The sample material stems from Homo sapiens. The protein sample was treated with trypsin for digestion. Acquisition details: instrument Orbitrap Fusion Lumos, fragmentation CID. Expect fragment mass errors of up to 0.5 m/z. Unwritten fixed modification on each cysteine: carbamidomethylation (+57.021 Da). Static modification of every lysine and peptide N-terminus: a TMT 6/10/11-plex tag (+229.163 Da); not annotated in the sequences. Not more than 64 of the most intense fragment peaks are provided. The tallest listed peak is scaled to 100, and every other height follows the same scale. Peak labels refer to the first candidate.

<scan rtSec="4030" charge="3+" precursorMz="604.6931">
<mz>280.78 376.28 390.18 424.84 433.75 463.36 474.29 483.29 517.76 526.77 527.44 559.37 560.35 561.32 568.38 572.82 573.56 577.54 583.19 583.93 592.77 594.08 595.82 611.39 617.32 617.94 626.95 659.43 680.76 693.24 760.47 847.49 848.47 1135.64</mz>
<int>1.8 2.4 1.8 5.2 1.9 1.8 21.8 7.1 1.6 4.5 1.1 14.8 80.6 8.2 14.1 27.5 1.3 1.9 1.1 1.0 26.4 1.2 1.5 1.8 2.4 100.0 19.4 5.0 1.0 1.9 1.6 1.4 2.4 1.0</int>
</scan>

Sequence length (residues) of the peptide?
A total of 14 residues.

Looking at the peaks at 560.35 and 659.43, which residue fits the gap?
Spacing 99.08 -> valine (V), residue mass 99.07.

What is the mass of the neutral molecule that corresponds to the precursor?
By the relation M = (m/z − 1.00728) × 3, M is 1811.057 Da.

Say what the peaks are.
| m/z | ion |
|---|---|
| 376.28 | y1 +K |
| 560.35 | y3 +PS |
| 659.43 | y4 +V |
| 611.39 | b4 |
| 483.29 | b8^2+ |
| 526.77 | b9^2+ +S |
| 626.95 | b11^2+ +TV |
| 848.47 | b7-H2O |
| 568.38 | b10-H2O^2+ |
| 617.94 | b11-H2O^2+ |
| 592.77 | y10-NH3^2+ or y10-H2O^2+ |
| 561.32 | y3 isotope |

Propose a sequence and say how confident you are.
VPANPASVSTVPSK 99%

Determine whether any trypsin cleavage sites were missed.
No site was missed.

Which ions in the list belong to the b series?
b4, b8, b9 and b11.